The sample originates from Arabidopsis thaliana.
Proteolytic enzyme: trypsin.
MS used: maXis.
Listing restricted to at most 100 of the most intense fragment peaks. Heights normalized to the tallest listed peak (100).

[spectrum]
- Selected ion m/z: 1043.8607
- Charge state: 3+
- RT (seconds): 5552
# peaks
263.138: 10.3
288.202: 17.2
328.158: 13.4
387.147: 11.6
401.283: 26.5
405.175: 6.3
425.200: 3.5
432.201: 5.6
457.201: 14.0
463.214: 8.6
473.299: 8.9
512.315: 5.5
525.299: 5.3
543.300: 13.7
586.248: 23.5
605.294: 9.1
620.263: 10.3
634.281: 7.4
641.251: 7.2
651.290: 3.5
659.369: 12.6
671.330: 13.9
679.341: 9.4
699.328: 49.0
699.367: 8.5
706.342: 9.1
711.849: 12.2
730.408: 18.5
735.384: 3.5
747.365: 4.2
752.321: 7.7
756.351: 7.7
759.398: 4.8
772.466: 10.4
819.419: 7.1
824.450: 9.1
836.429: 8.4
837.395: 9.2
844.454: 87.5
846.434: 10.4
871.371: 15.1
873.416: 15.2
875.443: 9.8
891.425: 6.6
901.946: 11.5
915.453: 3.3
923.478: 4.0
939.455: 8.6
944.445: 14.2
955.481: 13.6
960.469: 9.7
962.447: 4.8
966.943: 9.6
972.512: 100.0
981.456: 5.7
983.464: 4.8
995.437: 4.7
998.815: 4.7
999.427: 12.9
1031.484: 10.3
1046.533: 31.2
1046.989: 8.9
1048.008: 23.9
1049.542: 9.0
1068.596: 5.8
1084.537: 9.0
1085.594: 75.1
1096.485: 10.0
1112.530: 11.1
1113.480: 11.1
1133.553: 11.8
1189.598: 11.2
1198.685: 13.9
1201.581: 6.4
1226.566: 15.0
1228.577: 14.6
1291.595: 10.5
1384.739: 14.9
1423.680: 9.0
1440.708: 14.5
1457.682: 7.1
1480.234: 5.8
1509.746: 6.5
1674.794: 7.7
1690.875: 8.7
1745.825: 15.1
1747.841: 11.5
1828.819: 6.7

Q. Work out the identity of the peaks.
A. y2 at 288.202 | y3 at 401.283 | y5 at 659.369 | y6 at 730.408 | y7 at 844.454 | y8 at 972.512 | y9 at 1085.594 | y9²⁺ at 543.300 | y10 at 1198.685 | y12 at 1384.739 | b3 at 328.158 | b4 at 457.201 | b5 at 586.248 | b6 at 699.328 | b7 at 756.351 | b8 at 871.371 | b10 at 999.427 | b11 at 1113.480 | b12 at 1226.566 | b14 at 1440.708 | b16 at 1674.794 | b17 at 1745.825 | y4-H2O at 512.315 | y8-NH3 at 955.481 | y15-H2O²⁺ at 836.429 | b14-NH3 at 1423.680 | a6 at 671.330 | internal-QEE at 387.147 | internal-FAGE at 405.175

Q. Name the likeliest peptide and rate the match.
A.
  AQQEEIGDGANLTISFAGELLQNAEELIR [secure, 99%]

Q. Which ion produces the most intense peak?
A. Peak m/z 972.512 -> y8: the last 8 residues (QNAEELIR), charge 1+.